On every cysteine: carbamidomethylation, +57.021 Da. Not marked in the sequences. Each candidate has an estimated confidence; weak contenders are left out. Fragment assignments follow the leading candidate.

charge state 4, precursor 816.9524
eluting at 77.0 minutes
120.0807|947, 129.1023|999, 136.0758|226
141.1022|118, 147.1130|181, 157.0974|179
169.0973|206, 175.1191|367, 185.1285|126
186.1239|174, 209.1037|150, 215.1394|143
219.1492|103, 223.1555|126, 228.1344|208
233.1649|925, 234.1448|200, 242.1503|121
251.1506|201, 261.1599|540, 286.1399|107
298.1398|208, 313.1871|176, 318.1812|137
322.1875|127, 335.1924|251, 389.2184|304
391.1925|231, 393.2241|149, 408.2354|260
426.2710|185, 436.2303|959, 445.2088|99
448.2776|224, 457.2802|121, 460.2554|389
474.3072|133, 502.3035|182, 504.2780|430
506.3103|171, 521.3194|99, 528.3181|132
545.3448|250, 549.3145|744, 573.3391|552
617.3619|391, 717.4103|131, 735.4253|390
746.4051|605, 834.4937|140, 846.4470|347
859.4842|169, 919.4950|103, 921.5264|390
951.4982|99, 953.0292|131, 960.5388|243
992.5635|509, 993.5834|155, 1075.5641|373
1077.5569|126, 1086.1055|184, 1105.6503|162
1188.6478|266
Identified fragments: 120.0807 [F immonium]; 129.1023 [a1]; 141.1022 [internal PA-CO]; 147.1130 [y1]; 157.0974 [b1]; 169.0973 [internal PA]; 185.1285 [internal LA]; 209.1037 [internal AH]; 215.1394 [internal LT]; 223.1555 [internal HL-CO]; 228.1344 [b2]; 233.1649 [internal FL-CO]; 234.1448 [y2]; 251.1506 [internal HL]; 261.1599 [internal FL]; 298.1398 [internal PAE]; 322.1875 [internal AHL]; 335.1924 [y3]; 393.2241 [internal AAHL]; 408.2354 [a4]; 436.2303 [b4]; 445.2088 [internal PAEF]; 448.2776 [y4]; 521.3194 [a5]; 549.3145 [b5]; 717.4103 [b7]; 735.4253 [y7]; 834.4937 [y8]; 846.4470 [b8]; 921.5264 [y9]; 992.5635 [y10]; 1086.1055 [y21 2+]; 1105.6503 [y11]
Sequence: [Carbamyl]-LAAHLPAEFTPAVHASLDKFLASVSTVLTSK 0.99
Modified residues: carbamylation on the N-terminus
Formula: C149H238N38O44
Matched intensity: 60%
Neutral mass: 3263.780 Da
Stretches of unproven order: A3-H4, P6-A7, F9-T10, P11-F20, S25-V27

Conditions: Origin (species): Homo sapiens. Ion dissociation was performed by HCD.